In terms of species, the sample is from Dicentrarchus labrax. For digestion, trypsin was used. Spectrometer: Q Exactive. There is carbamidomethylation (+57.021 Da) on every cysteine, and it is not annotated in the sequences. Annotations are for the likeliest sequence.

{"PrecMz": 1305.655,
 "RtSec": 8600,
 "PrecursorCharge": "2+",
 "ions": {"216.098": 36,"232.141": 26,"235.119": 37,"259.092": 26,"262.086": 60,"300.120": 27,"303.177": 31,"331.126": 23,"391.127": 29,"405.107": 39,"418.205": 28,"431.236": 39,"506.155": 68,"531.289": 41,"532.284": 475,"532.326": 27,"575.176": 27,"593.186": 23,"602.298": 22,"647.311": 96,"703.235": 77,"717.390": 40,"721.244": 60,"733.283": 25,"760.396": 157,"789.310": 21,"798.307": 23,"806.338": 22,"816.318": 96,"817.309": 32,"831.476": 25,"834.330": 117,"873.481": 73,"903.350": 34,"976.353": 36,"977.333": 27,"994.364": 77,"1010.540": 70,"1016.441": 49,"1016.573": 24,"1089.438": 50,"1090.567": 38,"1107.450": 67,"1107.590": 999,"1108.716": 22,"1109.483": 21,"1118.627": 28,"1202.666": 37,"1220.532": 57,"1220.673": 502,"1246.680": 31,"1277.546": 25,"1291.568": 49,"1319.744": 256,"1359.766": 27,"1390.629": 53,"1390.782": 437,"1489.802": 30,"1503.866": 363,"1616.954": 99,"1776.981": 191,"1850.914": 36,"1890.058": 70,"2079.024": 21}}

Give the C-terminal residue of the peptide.
Residue: arginine (R).

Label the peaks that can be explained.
[(232.141, "y2 +GR"), (303.177, "y3 +A"), (431.236, "y5 +GA"), (532.284, "y6 +T"), (647.311, "y7 +D"), (760.396, "y8 +L"), (873.481, "y9 +I"), (1010.540, "y10 +H"), (1107.590, "y11 +P"), (1220.673, "y12 +L"), (1319.744, "y13 +V"), (1390.782, "y14 +A"), (1503.866, "y15 +I"), (1616.954, "y16 +I"), (1776.981, "y17 +C"), (1890.058, "y18 +L"), (262.086, "b2 +TC"), (391.127, "b3 +E"), (506.155, "b4 +D"), (593.186, "b5 +S"), (721.244, "b6 +Q"), (834.330, "b7 +L"), (994.364, "b8 +C"), (1107.450, "b9 +I"), (1220.532, "b10 +I"), (1291.568, "b11 +A"), (1390.629, "b12 +V"), (1850.914, "b16"), (2079.024, "b18 +LD"), (1090.567, "y11-NH3"), (1202.666, "y12-H2O"), (575.176, "b5-H2O"), (703.235, "b6-H2O"), (816.318, "b7-H2O"), (817.309, "b7-NH3"), (976.353, "b8-H2O"), (977.333, "b8-NH3"), (1089.438, "b9-H2O"), (806.338, "a7"), (216.098, "SQ internal"), (235.119, "PH internal"), (331.126, "DSQ internal"), (405.107, "CED internal")]

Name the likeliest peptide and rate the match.
1) TCEDSQLCIIAVLPHILDTGAAGR (confident, 99%)

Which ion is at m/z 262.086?
m/z 262.086 is identified as b2, representing the first 2 residues (TC), charge 1+.

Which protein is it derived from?
Protein disulfide-isomerase A6 (pdia6, A0A8P4GEN7), residues 299 to 322.